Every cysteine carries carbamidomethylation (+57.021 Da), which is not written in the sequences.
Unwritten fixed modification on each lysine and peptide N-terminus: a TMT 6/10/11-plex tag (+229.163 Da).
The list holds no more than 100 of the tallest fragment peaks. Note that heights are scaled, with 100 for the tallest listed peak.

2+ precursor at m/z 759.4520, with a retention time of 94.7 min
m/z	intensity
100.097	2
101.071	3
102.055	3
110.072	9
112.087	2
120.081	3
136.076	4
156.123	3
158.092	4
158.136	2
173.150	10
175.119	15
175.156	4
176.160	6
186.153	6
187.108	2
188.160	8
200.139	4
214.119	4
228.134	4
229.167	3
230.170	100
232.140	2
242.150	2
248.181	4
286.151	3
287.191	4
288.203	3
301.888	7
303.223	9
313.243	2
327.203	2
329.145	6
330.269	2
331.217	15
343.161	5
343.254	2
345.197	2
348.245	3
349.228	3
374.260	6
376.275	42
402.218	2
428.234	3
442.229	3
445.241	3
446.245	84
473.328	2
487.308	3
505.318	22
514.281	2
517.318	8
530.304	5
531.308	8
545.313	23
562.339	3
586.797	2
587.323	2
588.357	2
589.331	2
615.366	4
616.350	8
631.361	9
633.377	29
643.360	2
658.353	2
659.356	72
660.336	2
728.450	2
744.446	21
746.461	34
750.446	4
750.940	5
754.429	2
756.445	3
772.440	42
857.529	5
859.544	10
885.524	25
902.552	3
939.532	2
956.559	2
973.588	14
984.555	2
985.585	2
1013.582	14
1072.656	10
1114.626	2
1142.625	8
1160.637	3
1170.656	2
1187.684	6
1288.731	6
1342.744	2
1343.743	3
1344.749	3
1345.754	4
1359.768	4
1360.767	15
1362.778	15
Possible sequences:
1) TDVNILQEK | very high
Mods: only the fixed ones
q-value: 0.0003
Source protein: Dystrophin (Dmd, P11531)
Residues: 2178-2186
Species: Mus musculus
Observed mass: 1516.889 Da
Annotated peaks: y1 +K 376.275, y2 +E 505.318, y3 +Q 633.377, y4 +L 746.461, y5 +I 859.544, y6 +N 973.588, y7 +V 1072.656, y8 +D 1187.684, b1 +T 331.217, b2 +D 446.245, b3 +V 545.313, b4 +N 659.356, b5 +I 772.440, b6 +L 885.524, b7 +Q 1013.582, b8 +E 1142.625, y2-H2O 487.308, y3-H2O 615.366, y3-NH3 616.350, y4-H2O 728.450, y6-NH3 956.559, y8-NH3 1170.656, b2-H2O 428.234, b5-H2O 754.429, a1 303.223, a3 517.318, a4 631.361, a5 744.446, a6 857.529, a7 985.585, a8 1114.626, prec-H2O²⁺ 750.446, prec-NH3²⁺ 750.940, internal NI-CO 200.139, internal VN 214.119, internal NI 228.134, internal LQ 242.150, internal VNI 327.203, internal DVN 329.145, internal DVNI 442.229, Imm-Q 101.071, Imm-E 102.055, whole tag 230.170

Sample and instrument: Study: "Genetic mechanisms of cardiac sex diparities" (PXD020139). The sample derives from Mus musculus. Recorded for this sample: material: heart; mixed conditions: sexes and strains or genotypes in one TMT set; fraction: 3. The protein sample was treated with trypsin for digestion. Instrument: Q Exactive HF (fragmentation by HCD).